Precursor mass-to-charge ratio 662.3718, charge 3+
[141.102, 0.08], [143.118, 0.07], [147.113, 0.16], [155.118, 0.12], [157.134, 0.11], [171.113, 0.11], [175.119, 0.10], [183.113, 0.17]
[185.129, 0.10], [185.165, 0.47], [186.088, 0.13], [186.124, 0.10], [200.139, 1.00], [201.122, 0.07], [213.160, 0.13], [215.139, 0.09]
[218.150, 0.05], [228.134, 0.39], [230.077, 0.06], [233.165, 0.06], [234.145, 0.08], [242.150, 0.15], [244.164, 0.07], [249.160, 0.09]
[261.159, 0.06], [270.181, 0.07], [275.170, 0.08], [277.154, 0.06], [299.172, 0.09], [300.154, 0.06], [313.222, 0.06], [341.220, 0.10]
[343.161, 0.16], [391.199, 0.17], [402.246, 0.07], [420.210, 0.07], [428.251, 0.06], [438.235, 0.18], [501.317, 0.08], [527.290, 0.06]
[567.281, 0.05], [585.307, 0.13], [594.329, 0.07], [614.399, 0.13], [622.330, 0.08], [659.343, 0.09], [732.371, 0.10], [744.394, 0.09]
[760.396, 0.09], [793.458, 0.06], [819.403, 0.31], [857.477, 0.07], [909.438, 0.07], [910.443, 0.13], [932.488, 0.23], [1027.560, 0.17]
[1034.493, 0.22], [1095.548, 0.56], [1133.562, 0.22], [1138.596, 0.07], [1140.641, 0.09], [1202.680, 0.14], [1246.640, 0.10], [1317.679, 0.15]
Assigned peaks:
| m/z | ion |
|---|---|
| 147.113 | y1 +K |
| 234.145 | y2 +S |
| 622.330 | y6 |
| 1034.493 | y10 |
| 1133.562 | y11 +V |
| 567.281 | y11 2+ |
| 1246.640 | y12 +I |
| 1317.679 | y13 +A |
| 659.343 | y13 2+ |
| 744.394 | y15 2+ +GI |
| 213.160 | b2 +VL |
| 185.165 | a2 |
| 228.134 | internal GLG |
| 242.150 | internal GIA |
| 341.220 | internal GLGI |
Call: VLNGLGIAIVSTSHGVMTSK picked at isotope +1
Probability correct: 90%
Mods: none | Matched intensity: 28% | Residues the ladder does not order: V1-L2, N3-L5, G6-I7, S11-H14, G15-T18

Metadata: Origin (species): Maribacter sp. MAR_2009_72. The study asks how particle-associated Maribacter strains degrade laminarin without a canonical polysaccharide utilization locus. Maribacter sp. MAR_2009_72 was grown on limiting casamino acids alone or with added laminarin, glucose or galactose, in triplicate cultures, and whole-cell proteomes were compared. Conditions of this sample: strain: MAR_2009_72 (DSM 29384); material: cells; medium: HaHa_100V with 0.3 g/L casamino acids; treatment: galactose; dose: 2 g/L; time: harvest at OD600 0.25. Proteins were proteolysed with trypsin. Mass spectrometer Q Exactive HF, fragmentation HCD.